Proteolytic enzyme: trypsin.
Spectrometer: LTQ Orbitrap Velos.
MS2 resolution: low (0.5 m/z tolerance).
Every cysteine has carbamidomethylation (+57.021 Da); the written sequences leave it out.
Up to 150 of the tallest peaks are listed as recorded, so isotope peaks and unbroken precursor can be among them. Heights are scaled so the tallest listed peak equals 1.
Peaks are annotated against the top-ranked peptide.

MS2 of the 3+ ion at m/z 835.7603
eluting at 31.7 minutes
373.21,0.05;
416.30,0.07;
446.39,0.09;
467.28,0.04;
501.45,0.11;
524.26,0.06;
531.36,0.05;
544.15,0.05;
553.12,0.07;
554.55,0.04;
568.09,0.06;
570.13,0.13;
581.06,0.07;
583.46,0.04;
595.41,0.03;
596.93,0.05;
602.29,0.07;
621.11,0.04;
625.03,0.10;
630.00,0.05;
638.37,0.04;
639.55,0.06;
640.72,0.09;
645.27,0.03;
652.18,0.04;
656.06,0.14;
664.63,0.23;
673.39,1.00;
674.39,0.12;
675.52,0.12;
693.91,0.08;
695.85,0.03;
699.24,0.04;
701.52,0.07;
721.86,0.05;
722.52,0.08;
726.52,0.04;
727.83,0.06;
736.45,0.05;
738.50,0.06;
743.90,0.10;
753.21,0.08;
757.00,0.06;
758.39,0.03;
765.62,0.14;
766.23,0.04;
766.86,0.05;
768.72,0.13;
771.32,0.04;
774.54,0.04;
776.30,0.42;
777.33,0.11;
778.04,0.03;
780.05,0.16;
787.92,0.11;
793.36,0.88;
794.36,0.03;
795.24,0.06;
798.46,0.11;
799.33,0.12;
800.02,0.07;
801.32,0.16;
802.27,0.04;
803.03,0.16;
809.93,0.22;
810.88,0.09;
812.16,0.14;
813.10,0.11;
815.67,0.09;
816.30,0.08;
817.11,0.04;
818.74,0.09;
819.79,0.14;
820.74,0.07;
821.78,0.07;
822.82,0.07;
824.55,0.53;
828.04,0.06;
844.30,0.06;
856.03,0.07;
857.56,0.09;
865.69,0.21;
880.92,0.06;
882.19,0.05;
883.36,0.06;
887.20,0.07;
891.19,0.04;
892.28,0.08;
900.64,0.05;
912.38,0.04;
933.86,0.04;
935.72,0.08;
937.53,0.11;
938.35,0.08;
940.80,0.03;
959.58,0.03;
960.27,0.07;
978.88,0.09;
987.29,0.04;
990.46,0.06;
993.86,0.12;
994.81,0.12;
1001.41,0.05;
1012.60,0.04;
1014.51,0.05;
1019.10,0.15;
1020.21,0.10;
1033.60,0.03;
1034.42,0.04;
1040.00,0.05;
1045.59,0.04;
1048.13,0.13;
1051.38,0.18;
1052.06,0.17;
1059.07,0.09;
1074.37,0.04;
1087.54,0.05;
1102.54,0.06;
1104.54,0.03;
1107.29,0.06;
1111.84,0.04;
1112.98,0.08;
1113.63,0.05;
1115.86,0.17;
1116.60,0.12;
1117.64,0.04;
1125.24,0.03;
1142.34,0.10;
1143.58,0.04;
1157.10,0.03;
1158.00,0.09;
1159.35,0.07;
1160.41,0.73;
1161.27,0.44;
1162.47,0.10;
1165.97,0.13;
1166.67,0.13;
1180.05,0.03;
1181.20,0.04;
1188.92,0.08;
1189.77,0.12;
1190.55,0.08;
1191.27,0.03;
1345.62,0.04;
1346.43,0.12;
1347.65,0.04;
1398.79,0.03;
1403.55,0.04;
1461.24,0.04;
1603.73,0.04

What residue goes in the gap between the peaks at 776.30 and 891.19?
Gap 114.89: aspartate (D), residue mass 115.03.

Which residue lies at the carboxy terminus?
Arginine [R].

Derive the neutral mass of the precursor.
A neutral mass of 2504.259 Da follows from (m/z − 1.00728) × 3.

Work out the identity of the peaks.
568.09 = y4 | 625.03 = y10++ | 673.39 = y11++ | 743.90 = b12++ or y18+++ | 776.30 = y6 | 777.33 = y6 13C | 793.36 = y19+++ | 812.16 = y13++ | 865.69 = b14++ | 891.19 = y7 | 937.53 = y15++ | 993.86 = y16++ | 1019.10 = y8 | 1051.38 = y17++ | 1115.86 = y18++ | 1160.41 = b9 | 1161.27 = b9 13C | 1165.97 = b19++ | 1188.92 = y19++ | 1345.62 = y11

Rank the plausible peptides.
* KFKDIIHYDPTKQDHATYER 99%